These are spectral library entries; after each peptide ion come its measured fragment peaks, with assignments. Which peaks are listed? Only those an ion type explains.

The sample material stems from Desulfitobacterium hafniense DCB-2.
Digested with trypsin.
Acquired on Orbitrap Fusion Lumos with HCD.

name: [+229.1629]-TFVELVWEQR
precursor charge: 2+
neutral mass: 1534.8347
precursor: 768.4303
#	mass	norm. int.	annotation
1	112.088	0.053	imm. R-NH3
2	120.082	0.087	imm. F
3	158.094	0.128	y(1)-NH3
4	159.093	0.412	imm. W
5	175.120	0.417	y(1)
6	219.151	0.068	int. FV-CO
7	230.172	0.599	tag ion
8	247.146	0.045	int. FV
9	286.153	0.243	y(2)-NH3
10	288.136	0.050	int. WE-CO
11	303.180	0.683	y(2)
12	303.225	0.194	a(1)
13	316.131	0.080	int. WE
14	331.220	0.310	b(1)
15	342.205	0.093	int. VEL
16	376.189	0.102	int. FVE
17	415.197	0.057	y(3)-NH3
18	450.295	0.109	a(2)
19	478.290	0.346	b(2)
20	489.274	0.058	int. FVEL
21	549.365	0.093	a(3)
22	577.360	0.275	b(3)
23	601.276	0.134	y(4)-NH3
24	618.304	0.149	y(4)
25	678.408	0.122	a(4)
26	706.403	1.000	b(4)
27	717.372	0.115	y(5)
28	791.493	0.093	a(5)
29	819.487	0.871	b(5)
30	830.457	0.333	y(6)
31	890.561	0.079	a(6)
32	918.556	0.674	b(6)
33	959.500	0.233	y(7)
34	1058.569	0.234	y(8)
35	1104.631	0.084	b(7)
36	1205.638	0.364	y(9)
37	1233.679	0.115	b(8)
ID confidence: 99%